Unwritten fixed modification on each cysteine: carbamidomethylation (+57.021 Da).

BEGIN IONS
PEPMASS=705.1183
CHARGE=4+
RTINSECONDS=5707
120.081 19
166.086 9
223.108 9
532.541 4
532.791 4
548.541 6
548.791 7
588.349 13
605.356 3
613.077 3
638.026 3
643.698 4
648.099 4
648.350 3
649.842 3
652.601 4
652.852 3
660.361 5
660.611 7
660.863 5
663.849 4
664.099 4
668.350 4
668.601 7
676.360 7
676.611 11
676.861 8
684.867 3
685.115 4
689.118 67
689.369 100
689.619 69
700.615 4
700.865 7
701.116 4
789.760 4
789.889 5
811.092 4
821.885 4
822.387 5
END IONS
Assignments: [(120.081, "imm F"), (166.086, "y1"), (223.108, "y2"), (588.349, "b10^2+"), (605.356, "b16^3+"), (643.698, "b17^3+"), (676.360, "y24^4+"), (676.611, "y24^4+ 13C"), (676.861, "y24^4+ 13C2"), (689.118, "p-CH4SO^4+"), (689.369, "p-CH4SO^4+ 13C"), (689.619, "p-CH4SO^4+ 13C2"), (700.615, "p-H2O^4+"), (700.865, "p-NH3^4+"), (701.116, "p-NH3^4+ 13C"), (789.889, "y15-CH4SO^2+"), (821.885, "y15^2+"), (822.387, "y15^2+ 13C")]
Rank 1: DRRPPVILLDSAARPRDM[Oxidation]DGVTFGF (0.60); else something unlisted (0.40)
Neutral mass: 2816.444 Da

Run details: Sample from Trichoplusia ni. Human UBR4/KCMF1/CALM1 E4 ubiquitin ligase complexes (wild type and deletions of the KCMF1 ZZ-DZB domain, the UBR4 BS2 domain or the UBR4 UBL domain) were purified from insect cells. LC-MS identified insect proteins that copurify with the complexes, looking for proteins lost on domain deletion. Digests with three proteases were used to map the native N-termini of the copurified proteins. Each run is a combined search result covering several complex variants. Sample conditions: strain: High Five cells; material: purified recombinant human UBR4/KCMF1/CALM1 complex with copurified insect proteins; extract: HisTrap affinity and size-exclusion purification. The protease used was Asp-N. Spectra were recorded on Orbitrap Exploris 480 using HCD fragmentation.